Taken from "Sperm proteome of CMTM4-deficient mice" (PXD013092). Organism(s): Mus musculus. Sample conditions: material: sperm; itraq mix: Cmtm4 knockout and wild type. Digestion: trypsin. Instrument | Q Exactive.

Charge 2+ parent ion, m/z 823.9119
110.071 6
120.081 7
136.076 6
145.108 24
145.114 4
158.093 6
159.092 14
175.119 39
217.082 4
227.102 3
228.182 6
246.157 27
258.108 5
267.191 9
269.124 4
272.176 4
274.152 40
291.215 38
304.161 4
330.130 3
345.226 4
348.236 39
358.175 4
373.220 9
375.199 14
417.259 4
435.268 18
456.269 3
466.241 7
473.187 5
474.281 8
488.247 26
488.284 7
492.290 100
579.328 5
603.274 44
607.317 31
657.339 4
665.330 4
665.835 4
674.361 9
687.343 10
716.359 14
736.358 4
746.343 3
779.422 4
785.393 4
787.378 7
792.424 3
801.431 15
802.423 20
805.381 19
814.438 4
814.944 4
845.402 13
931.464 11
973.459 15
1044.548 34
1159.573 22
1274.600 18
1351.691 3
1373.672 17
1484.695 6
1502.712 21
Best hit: [iTRAQ4plex]-EVDDLEQWIAER [99%]
Calculated monoisotopic mass: 1645.8070 Da; Matched intensity: 53%; Protein: Spectrin beta chain, non-erythrocytic 1 (Sptbn1, Q62261); Neutral mass: 1645.809 Da; Order taken from the database: none
Annotated peaks: 603.274 is b4, 274.152 is b1, 175.119 is y1, 1044.548 is y8, 246.157 is a1, 488.247 is b3, 145.108 is cleaved tag, 1159.573 is y9, 802.423 is y6, 1274.600 is y10, 1373.672 is y11, 973.459 is b7, 159.092 is immonium W, 375.199 is y3, 716.359 is b5, 845.402 is b6, 931.464 is y7, 687.343 is y11++, 373.220 is b2, 674.361 is y5, 488.284 is y4, 158.093 is y1-NH3, 258.108 is internal-EQ, 473.187 is internal-DDLE, 358.175 is y3-NH3, 785.393 is y6-NH3, 345.226 is a2, 304.161 is y2, 657.339 is y5-NH3, 330.130 is internal-VDD